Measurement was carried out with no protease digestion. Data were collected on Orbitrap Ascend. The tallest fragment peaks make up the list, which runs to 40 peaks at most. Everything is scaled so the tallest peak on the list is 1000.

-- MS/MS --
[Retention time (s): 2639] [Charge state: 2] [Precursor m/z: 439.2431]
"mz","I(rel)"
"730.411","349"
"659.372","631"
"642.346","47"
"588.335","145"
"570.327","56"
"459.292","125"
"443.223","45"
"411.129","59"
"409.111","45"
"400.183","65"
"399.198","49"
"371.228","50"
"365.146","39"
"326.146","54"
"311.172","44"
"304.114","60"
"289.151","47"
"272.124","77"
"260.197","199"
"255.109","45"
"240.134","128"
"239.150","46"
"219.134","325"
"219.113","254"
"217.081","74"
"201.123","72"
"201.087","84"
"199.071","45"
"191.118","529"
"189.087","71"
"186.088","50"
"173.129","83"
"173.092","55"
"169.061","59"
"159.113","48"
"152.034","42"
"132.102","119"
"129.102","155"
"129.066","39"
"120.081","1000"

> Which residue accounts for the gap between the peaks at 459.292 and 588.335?
The two peaks differ by 129.043; this matches glutamate (E), residue mass 129.043.

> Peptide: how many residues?
8 residues long.

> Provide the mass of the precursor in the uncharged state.
From (m/z − 1.00728) × 2 we get 876.472 Da.

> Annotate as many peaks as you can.
y1 +L at 132.102; y2 +K at 260.197; y4 +AQ at 459.292; y5 +E at 588.335; y6 +A at 659.372; y7 +A at 730.411; b2 +FA at 219.113; y3-NH3 at 371.228; y5-H2O at 570.327; y6-NH3 at 642.346; a2 at 191.118; AE-CO internal at 173.092; AE internal at 201.087; AAE internal at 272.124; AEAQ internal at 400.183; imm F at 120.081

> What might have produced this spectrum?
- FAAEAQKL - 99%